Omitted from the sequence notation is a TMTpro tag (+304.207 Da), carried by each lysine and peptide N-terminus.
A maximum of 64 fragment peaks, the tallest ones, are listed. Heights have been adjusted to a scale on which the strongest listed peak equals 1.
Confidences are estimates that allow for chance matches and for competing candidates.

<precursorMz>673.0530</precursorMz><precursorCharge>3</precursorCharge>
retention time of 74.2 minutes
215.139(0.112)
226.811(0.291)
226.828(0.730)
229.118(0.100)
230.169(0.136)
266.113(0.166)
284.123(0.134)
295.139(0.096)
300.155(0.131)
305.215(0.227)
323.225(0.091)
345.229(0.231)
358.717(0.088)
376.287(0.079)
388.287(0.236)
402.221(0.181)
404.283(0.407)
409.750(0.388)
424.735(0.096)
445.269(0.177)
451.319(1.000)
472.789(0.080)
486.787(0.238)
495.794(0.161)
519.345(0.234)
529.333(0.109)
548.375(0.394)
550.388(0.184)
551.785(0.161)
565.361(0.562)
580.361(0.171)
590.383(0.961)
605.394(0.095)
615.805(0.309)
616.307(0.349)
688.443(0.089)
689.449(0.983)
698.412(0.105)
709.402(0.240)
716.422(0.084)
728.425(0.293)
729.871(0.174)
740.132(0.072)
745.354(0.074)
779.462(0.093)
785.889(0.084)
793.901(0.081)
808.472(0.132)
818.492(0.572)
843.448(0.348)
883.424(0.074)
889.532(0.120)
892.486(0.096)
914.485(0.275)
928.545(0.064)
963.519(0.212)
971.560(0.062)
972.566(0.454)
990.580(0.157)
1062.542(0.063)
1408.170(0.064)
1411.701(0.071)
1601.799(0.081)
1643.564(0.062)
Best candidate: TIAVEATLADYNK [99%]
Monoisotopic mass: 2016.1389 Da
Mass error: -0.8 ppm
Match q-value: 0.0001
Precursor neutral mass: 2016.137 Da
Annotated peaks:
215.139(0.112) = TL internal
226.811(0.291) = unknown
226.828(0.730) = unknown
229.118(0.100) = VE internal
230.169(0.136) = unknown
266.113(0.166) = unknown
284.123(0.134) = unknown
295.139(0.096) = unknown
300.155(0.131) = AVE internal
305.215(0.227) = tag ion
323.225(0.091) = unknown
345.229(0.231) = unknown
358.717(0.088) = unknown
376.287(0.079) = unknown
388.287(0.236) = unknown
402.221(0.181) = unknown
404.283(0.407) = unknown
409.750(0.388) = unknown
424.735(0.096) = unknown
445.269(0.177) = unknown
451.319(1.000) = y1
472.789(0.080) = unknown
486.787(0.238) = unknown
495.794(0.161) = unknown
519.345(0.234) = b2
529.333(0.109) = unknown
548.375(0.394) = unknown
550.388(0.184) = unknown
551.785(0.161) = unknown
565.361(0.562) = y2
580.361(0.171) = unknown
590.383(0.961) = b3
605.394(0.095) = unknown
615.805(0.309) = unknown
616.307(0.349) = unknown
688.443(0.089) = unknown
689.449(0.983) = b4
698.412(0.105) = unknown
709.402(0.240) = unknown
716.422(0.084) = unknown
728.425(0.293) = y3
729.871(0.174) = unknown
740.132(0.072) = unknown
745.354(0.074) = unknown
779.462(0.093) = unknown
785.889(0.084) = unknown
793.901(0.081) = unknown
808.472(0.132) = unknown
818.492(0.572) = b5
843.448(0.348) = y4
883.424(0.074) = unknown
889.532(0.120) = b6
892.486(0.096) = unknown
914.485(0.275) = y5
928.545(0.064) = unknown
963.519(0.212) = unknown
971.560(0.062) = unknown
972.566(0.454) = b7-H2O
990.580(0.157) = b7
1062.542(0.063) = unknown
1408.170(0.064) = unknown
1411.701(0.071) = unknown
1601.799(0.081) = unknown
1643.564(0.062) = unknown

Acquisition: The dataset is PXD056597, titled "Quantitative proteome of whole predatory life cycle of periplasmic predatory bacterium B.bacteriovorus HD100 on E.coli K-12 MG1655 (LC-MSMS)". The sample derives from Bdellovibrio bacteriovorus HD100. Sample details: strain: HD100 and K-12 MG1655; material: cell pellet; genotype: wild type; medium: Ca/HEPES buffer. The digest was prepared with trypsin. Analysis was carried out on Orbitrap Fusion Lumos.